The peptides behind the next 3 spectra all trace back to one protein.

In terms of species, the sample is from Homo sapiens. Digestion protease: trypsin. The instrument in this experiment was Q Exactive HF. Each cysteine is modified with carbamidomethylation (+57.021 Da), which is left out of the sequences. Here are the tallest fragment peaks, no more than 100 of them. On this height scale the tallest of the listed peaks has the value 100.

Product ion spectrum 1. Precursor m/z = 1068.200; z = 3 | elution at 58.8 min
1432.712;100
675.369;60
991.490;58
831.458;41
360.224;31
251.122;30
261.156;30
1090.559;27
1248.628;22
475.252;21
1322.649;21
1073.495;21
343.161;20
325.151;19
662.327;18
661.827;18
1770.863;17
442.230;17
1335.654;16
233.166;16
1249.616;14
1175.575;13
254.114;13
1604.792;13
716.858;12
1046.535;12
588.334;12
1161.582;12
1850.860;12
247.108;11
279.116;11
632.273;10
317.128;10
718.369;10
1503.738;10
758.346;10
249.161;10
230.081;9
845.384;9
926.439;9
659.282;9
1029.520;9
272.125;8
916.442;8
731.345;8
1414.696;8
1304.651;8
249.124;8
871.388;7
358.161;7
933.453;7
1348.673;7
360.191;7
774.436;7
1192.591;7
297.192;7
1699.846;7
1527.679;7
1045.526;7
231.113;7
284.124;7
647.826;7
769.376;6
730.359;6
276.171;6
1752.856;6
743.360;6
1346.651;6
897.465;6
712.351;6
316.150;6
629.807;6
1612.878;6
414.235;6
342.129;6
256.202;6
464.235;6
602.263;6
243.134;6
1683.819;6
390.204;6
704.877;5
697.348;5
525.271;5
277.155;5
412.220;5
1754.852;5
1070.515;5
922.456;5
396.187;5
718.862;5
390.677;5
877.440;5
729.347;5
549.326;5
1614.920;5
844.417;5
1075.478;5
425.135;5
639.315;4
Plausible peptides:
#1 MFKGPEKDIEFIYTAPSSAVCGVSLDVGGK [very strong]
Ions assigned: 243.134 is internal-IE | 249.161 is internal-IY-CO | 251.122 is a2 | 254.114 is internal-PSS-H2O | 261.156 is y3 | 272.125 is internal-PSS | 276.171 is internal-FK | 277.155 is internal-IY | 279.116 is b2 | 284.124 is internal-GPE | 316.150 is internal-SLD | 317.128 is internal-VCG | 343.161 is internal-APSS | 358.161 is internal-DIE | 360.224 is y4 | 390.204 is internal-IEF | 412.220 is internal-KGPE | 442.230 is internal-PSSAV | 464.235 is b4 | 475.252 is y5 | 525.271 is internal-FIYT | 588.334 is y6 | 602.263 is internal-PSSAVC | 661.827 is b11^2+ | 662.327 is b11^2+ M+1 | 675.369 is y7 | 712.351 is internal-PEKDIE | 716.858 is y15^2+ | 718.369 is b12^2+ | 774.436 is y8 | 831.458 is y9 | 933.453 is b8 | 991.490 is y10 | 1046.535 is b9 | 1070.515 is y21-NH3^2+ | 1090.559 is y11 | 1175.575 is b10 | 1248.628 is y13 | 1322.649 is b11 | 1335.654 is y14 | 1414.696 is y15-H2O | 1432.712 is y15 | 1503.738 is y16 | 1604.792 is y17 | 1699.846 is b14 | 1752.856 is b15-H2O | 1770.863 is b15

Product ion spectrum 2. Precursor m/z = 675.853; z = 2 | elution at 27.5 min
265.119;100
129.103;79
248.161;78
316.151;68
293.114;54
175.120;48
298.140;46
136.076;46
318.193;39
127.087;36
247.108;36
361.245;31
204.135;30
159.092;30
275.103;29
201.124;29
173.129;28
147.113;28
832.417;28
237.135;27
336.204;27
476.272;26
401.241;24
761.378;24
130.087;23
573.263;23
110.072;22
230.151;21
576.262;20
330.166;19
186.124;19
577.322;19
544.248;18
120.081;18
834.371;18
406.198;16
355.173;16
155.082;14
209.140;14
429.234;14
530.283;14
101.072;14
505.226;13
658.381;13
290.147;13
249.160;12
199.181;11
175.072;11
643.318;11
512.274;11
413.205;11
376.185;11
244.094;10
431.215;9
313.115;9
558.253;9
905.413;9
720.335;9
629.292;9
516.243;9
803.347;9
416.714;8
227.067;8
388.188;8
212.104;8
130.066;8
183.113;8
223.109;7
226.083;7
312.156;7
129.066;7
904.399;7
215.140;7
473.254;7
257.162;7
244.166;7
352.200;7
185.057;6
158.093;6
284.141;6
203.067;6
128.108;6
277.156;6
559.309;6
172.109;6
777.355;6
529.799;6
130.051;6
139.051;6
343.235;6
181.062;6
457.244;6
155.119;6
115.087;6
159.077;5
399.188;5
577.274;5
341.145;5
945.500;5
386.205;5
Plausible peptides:
#1 EYLIAGKAEGDGK [very strong]
Ions assigned: 129.103 is y1-H2O | 130.087 is y1-NH3 | 136.076 is imm(Y) | 147.113 is y1 | 186.124 is y2-H2O | 204.135 is y2 | 257.162 is internal-AGK | 265.119 is a2 | 275.103 is b2-H2O | 293.114 is b2 | 376.185 is y4 | 386.205 is internal-GKAE | 388.188 is b3-H2O | 406.198 is b3 | 416.714 is y9^2+ | 473.254 is y10^2+ | 505.226 is y5 | 529.799 is y11^2+ | 558.253 is y6-H2O | 576.262 is y6 | 761.378 is y8 | 832.417 is y9 | 945.500 is y10
Probable second peptide in the scan: DSQDAGGFGPEDR/2 at m/z 675.78, with 175.120 is y1 | 203.067 is b2 | 290.147 is y2 | 516.243 is y4 | 573.263 is y5 | 720.335 is y6 | 777.355 is y7 | 834.371 is y8 | 905.413 is y9

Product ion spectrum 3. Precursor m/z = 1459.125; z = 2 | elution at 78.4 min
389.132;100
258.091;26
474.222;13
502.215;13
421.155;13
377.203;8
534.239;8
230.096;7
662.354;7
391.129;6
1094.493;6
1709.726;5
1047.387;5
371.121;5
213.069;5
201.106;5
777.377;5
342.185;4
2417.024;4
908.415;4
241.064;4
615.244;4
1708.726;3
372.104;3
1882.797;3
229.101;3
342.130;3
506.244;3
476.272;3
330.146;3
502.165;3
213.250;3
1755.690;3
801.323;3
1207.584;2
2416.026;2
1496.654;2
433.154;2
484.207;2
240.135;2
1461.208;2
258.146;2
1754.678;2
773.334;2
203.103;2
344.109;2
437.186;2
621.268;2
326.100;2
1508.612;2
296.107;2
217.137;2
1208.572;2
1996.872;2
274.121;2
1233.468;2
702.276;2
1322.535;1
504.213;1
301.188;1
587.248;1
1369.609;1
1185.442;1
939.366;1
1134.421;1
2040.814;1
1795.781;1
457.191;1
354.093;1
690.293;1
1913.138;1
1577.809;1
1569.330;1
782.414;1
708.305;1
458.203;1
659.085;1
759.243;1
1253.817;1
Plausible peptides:
#1 CPMIPCYISSPDECLWMDWVTEK [very strong]
Ions assigned: 201.106 is internal-PM-CO | 229.101 is internal-PM | 230.096 is a2 | 258.091 is b2 | 258.146 is y2-H2O | 274.121 is internal-CL | 342.130 is internal-PDE | 342.185 is internal-PMI | 371.121 is b3-H2O | 377.203 is y3 | 389.132 is b3 | 421.155 is internal-PCY | 433.154 is internal-WMD | 437.186 is internal-CYI | 474.222 is a4 | 476.272 is y4 | 484.207 is b4-H2O | 502.215 is b4 | 534.239 is internal-IPCY | 615.244 is internal-PDECL | 621.268 is internal-PCYIS | 662.354 is y5 | 708.305 is internal-PCYISS | 777.377 is y6 | 801.323 is internal-PDECLW | 908.415 is y7 | 1094.493 is y8 | 1207.584 is y9 | 1496.654 is y11 | 1708.726 is y13 | 1709.726 is y13 M+1 | 1795.781 is y14 | 1882.797 is y15 | 2416.026 is y19 | 2417.024 is y19 M+1

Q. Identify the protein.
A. Metalloproteinase inhibitor 2 (TIMP2, P16035).

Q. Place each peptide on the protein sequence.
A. MFKGPEKDIEFIYTAPSSAVCGVSLDVGGK (78-107), EYLIAGKAEGDGK (109-121), CPMIPCYISSPDECLWMDWVTEK (159-181).

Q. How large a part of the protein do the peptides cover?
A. 66 out of 220 residues (30%).